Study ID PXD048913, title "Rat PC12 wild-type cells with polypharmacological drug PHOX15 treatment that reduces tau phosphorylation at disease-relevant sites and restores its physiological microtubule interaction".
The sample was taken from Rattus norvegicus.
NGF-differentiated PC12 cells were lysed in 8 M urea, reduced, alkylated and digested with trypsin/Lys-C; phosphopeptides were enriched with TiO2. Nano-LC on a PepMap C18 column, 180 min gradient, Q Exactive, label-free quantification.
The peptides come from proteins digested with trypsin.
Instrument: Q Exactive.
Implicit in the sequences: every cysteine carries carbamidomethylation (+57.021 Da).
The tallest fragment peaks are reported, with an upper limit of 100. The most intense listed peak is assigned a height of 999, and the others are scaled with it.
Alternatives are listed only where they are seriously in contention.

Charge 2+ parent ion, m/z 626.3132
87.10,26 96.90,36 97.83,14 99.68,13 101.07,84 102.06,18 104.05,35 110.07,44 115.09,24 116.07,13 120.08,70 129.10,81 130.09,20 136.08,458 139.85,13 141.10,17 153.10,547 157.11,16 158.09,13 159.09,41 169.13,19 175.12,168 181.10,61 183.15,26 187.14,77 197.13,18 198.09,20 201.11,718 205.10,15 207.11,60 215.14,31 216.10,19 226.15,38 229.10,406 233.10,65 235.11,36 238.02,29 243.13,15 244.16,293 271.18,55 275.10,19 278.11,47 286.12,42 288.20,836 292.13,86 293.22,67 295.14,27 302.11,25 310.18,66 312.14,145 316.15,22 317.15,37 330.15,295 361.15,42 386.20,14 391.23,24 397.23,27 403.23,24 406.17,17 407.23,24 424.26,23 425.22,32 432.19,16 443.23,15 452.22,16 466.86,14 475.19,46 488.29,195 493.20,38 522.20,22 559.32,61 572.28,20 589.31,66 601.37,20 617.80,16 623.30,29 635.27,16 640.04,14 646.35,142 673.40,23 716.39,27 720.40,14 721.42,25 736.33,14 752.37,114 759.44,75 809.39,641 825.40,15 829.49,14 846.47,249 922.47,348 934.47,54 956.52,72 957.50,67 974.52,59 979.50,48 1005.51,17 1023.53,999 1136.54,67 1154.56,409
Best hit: PMTLGYWDIR (confidence 99%)
PTMs: none; Formula: C58H86N14O15S; Calculated mass: 1250.6118 Da; Precursor mass error: +0.1 ppm; Matched intensity: 64%; Backbone bonds with an ion: 9 of 9; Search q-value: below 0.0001
Interpreted peaks:
| m/z | ion |
|---|---|
| 1023.53 | y8+ |
| 288.20 | y2+ |
| 201.11 | a2+ |
| 809.39 | y6+ |
| 136.08 | imm. Y |
| 1154.56 | y9+ |
| 229.10 | b2+ |
| 922.47 | y7+ |
| 330.15 | b3+ |
| 175.12 | y1+ |
| 312.14 | b3-H2O+ |
| 752.37 | y5+ |
| 187.14 | int TL-CO |
| 1136.54 | y9-H2O+ |
| 589.31 | y4+ |
| 233.10 | int MT |
| 271.18 | y2-NH3+ |
| 159.09 | imm. W |
| 104.05 | imm. M |
| 425.22 | b4-H2O+ |
| 215.14 | int TL |
| 302.11 | int WD |
| 403.23 | y3+ |
| 522.20 | int GYWD |
| 572.28 | y4-NH3+ |
| 197.13 | int TL-H2O |
| 1005.51 | y8-H2O+ |
| 617.80 | precursor-NH3++ |
| 157.11 | y1-H2O+ |
| 205.10 | int MT-CO |
| 443.23 | b4+ |
| 386.20 | y3-NH3+ |
| 158.09 | y1-NH3+ |